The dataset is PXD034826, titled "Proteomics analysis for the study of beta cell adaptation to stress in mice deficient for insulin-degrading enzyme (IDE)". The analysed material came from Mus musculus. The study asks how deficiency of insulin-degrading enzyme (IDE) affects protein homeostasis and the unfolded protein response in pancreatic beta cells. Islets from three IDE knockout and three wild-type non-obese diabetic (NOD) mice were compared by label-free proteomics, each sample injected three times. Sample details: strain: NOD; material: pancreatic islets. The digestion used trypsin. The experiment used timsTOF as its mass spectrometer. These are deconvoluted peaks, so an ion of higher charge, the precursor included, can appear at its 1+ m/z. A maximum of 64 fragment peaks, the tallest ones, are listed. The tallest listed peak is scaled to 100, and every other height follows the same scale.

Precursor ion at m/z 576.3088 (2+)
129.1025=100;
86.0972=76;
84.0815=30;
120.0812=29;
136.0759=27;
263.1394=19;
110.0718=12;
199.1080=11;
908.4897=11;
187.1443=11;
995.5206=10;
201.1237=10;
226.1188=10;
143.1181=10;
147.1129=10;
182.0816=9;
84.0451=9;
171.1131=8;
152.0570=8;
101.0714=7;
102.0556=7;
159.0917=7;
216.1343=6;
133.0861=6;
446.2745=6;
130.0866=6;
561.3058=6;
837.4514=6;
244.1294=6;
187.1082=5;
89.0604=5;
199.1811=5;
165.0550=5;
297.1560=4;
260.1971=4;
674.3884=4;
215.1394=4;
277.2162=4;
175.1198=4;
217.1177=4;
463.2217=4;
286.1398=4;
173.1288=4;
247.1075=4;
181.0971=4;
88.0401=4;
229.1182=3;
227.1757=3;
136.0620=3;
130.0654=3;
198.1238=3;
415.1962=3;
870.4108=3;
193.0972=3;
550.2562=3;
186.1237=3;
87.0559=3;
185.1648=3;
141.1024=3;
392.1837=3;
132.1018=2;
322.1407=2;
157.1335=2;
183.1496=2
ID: (+57.02)-VSAYIDWIK (prob. 0.85); else none of these (prob. 0.15)
Theoretical neutral mass: 1150.6023 Da
Mass error: +0.7 ppm
Matched intensity: 60%
Bond coverage: 8 of 8
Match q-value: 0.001
Protein: Chymotrypsin-C (Ctrc, Q3SYP2)
Protein positions: 255-263
Precursor neutral mass: 1150.603 Da
Residues whose order the peaks leave open: none
Fragment annotation:
129.1025=100 "a1";
86.0972=76 "imm L/I";
84.0815=30 "imm K-NH3";
120.0812=29 "unknown";
136.0759=27 "imm Y";
263.1394=19 "unknown";
110.0718=12 "unknown";
199.1080=11 "unknown";
908.4897=11 "y7";
187.1443=11 "unknown";
995.5206=10 "y8";
201.1237=10 "internal ID-CO";
226.1188=10 "b2-H2O";
143.1181=10 "unknown";
147.1129=10 "y1";
182.0816=9 "unknown";
84.0451=9 "unknown";
171.1131=8 "unknown";
152.0570=8 "unknown";
101.0714=7 "unknown";
102.0556=7 "unknown";
159.0917=7 "imm W";
216.1343=6 "a2";
133.0861=6 "unknown";
446.2745=6 "y3";
130.0866=6 "y1-NH3";
561.3058=6 "y4";
837.4514=6 "y6";
244.1294=6 "b2";
187.1082=5 "unknown";
89.0604=5 "unknown";
199.1811=5 "unknown";
165.0550=5 "unknown";
297.1560=4 "b3-H2O";
260.1971=4 "y2";
674.3884=4 "y5";
215.1394=4 "unknown";
277.2162=4 "unknown";
175.1198=4 "unknown";
217.1177=4 "unknown";
463.2217=4 "internal AYID";
286.1398=4 "unknown";
173.1288=4 "unknown";
247.1075=4 "unknown";
181.0971=4 "unknown";
88.0401=4 "imm D";
229.1182=3 "internal ID";
227.1757=3 "unknown";
136.0620=3 "unknown";
130.0654=3 "unknown";
198.1238=3 "unknown";
415.1962=3 "internal IDW";
870.4108=3 "unknown";
193.0972=3 "unknown";
550.2562=3 "unknown";
186.1237=3 "unknown";
87.0559=3 "unknown";
185.1648=3 "unknown";
141.1024=3 "unknown";
392.1837=3 "internal YID";
132.1018=2 "unknown";
322.1407=2 "internal SAY";
157.1335=2 "unknown";
183.1496=2 "unknown"